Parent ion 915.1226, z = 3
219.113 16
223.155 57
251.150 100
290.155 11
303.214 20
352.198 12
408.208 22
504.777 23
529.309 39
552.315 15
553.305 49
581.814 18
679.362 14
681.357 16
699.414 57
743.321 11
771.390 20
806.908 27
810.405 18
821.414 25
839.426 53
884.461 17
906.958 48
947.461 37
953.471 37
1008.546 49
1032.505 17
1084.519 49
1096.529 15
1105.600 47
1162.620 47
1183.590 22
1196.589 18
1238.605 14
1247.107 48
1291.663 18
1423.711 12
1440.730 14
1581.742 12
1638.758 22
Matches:
1. HLTTVEGTPGTTEQEGPPPDGLPEKR | 90%
PTMs: none
Elemental formula: C117H187N33O43
Mass error: -0.0 ppm
Explained intensity: 66%
Bonds covered: 12 of 25
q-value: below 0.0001
Organism: Mus musculus
Neutral mass: 2742.346 Da
Residues whose order the peaks leave open: H1-L2, T4-V5, G7-T8, P9-Q14, P18-D20, G21-L22, P23-E24, K25-R26
Explained peaks: [(223.155, "a2"), (251.150, "b2"), (303.214, "y2"), (352.198, "b3"), (504.777, "y9(2+)"), (529.309, "y4"), (552.315, "b5"), (553.305, "y10(2+)"), (581.814, "y11(2+)"), (681.357, "b6"), (699.414, "y6"), (821.414, "b8-18"), (839.426, "b8"), (1008.546, "y9"), (1096.529, "y21(2+)"), (1105.600, "y10"), (1162.620, "y11"), (1196.589, "y23(2+)"), (1238.605, "y24-17(2+)"), (1247.107, "y24(2+)"), (1291.663, "y12"), (1581.742, "b15"), (1638.758, "b16")]
Likely also present: FAATGSLVHHMTGLSSSK (2+, m/z 915.96): b2 219.113, y4 408.208, y7 679.362, y8 810.405, b9 884.461, y9 947.461, y10 1084.519, y11 1183.590, b14 1423.711, y14 1440.730

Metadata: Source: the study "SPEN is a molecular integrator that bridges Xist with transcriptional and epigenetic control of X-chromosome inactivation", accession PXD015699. The origin of the sample is Mus musculus. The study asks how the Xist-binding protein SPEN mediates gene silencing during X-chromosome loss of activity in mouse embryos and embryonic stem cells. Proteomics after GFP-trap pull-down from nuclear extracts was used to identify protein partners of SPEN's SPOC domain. Proteins were subjected to digestion with trypsin. The instrument was Q Exactive HF-X, and the fragmentation method was HCD.